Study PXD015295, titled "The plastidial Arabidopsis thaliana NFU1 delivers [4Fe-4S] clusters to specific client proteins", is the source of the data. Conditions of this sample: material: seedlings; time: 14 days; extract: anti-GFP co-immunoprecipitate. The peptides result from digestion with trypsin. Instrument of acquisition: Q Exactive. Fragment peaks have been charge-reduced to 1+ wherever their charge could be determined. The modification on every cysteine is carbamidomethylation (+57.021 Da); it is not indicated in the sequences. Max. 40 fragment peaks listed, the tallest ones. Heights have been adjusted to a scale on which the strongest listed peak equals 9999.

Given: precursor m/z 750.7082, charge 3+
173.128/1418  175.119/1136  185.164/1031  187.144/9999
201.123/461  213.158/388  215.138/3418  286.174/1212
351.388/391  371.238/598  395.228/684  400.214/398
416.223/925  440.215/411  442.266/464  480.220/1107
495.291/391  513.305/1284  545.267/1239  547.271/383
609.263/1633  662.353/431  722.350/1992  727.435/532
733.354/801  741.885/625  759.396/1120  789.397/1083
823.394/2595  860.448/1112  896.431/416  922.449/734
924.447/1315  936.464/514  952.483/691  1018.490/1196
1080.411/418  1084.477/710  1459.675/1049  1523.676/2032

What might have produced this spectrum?
1) TIAAEKLPDLNCTTIESAM(+15.99)R: firm, 99%

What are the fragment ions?
175.119 y(1), 187.144 a(2), 215.138 b(2), 286.174 b(3), 416.223 y(4)-CH4SO, 440.215 internal PDLN, 442.266 internal AEKL, 480.220 y(4), 545.267 y(5)-CH4SO, 609.263 y(5), 722.350 y(6), 727.435 b(7), 759.396 y(7)-CH4SO, 823.394 y(7), 860.448 y(8)-CH4SO, 924.447 y(8), 1018.490 y(18)^2, 1084.477 y(9), 1459.675 y(13)-CH4SO, 1523.676 y(13)

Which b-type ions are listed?
b2, b3 and b7.